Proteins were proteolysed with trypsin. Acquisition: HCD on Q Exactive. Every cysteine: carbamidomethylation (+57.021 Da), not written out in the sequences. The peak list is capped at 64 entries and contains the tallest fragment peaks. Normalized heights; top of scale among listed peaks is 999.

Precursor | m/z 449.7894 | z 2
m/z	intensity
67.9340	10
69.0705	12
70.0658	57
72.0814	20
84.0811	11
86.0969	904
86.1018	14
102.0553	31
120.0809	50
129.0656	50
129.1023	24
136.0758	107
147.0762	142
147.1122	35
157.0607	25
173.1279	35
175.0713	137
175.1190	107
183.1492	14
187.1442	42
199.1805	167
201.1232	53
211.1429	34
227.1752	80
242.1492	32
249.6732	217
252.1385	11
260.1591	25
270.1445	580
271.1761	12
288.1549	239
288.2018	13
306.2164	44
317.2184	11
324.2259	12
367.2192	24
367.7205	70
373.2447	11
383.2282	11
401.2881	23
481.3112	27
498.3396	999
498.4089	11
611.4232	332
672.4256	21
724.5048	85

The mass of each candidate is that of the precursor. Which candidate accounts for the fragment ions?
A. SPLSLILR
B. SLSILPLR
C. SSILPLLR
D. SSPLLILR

Select C (SSILPLLR). b and y ion matches: 3 for A, 8 for B, 10 for C and 5 for D.

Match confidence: confident, 99%
Fragment assignments: immonium P 70.0658 | immonium L/I 86.0969 | a2 147.0762 | b2-H2O 157.0607 | internal SI-CO 173.1279 | b2 175.0713 | y1 175.1190 | internal LP-CO 183.1492 | internal IL-CO 199.1805 | internal SI 201.1232 | internal LP 211.1429 | internal IL 227.1752 | y4++ 249.6732 | a3 260.1591 | b3-H2O 270.1445 | y2-NH3 271.1761 | b3 288.1549 | y2 288.2018 | y5++ 306.2164 | internal ILP 324.2259 | b4-H2O 383.2282 | y3 401.2881 | y4-NH3 481.3112 | y4 498.3396 | y5 611.4232 | y6 724.5048